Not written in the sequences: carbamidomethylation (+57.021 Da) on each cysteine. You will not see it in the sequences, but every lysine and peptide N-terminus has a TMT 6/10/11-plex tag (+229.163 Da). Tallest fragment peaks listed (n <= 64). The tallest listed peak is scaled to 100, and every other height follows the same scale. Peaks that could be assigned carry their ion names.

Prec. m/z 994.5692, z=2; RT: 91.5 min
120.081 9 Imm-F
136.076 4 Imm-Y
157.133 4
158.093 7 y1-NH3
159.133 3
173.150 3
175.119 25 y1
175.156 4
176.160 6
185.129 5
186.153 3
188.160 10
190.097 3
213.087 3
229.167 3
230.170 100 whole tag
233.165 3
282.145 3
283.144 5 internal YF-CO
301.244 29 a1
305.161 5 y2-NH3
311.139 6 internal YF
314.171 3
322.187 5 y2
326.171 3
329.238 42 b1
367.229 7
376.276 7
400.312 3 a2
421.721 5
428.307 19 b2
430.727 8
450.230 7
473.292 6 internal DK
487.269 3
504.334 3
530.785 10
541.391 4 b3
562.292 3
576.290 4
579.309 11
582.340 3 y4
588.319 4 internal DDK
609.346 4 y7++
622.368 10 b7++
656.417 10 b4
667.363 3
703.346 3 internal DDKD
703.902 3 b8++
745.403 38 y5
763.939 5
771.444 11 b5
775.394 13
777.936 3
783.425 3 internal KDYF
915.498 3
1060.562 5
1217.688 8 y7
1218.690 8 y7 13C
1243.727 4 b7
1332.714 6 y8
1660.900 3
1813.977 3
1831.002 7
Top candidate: VVLDDKDYFLFR
Confidence: secure
Monoisotopic mass: 1987.1184 Da
Precursor error: +2.7 ppm
Bond coverage: 9 of 11
Precursor neutral mass: 1987.124 Da
Stretches of unproven order: K6-D7, F9-L10

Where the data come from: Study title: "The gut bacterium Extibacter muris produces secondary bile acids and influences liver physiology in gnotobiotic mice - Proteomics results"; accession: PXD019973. Organism(s): Mus musculus. Cleavage enzyme: trypsin. Measurements were performed with Q Exactive HF as the instrument.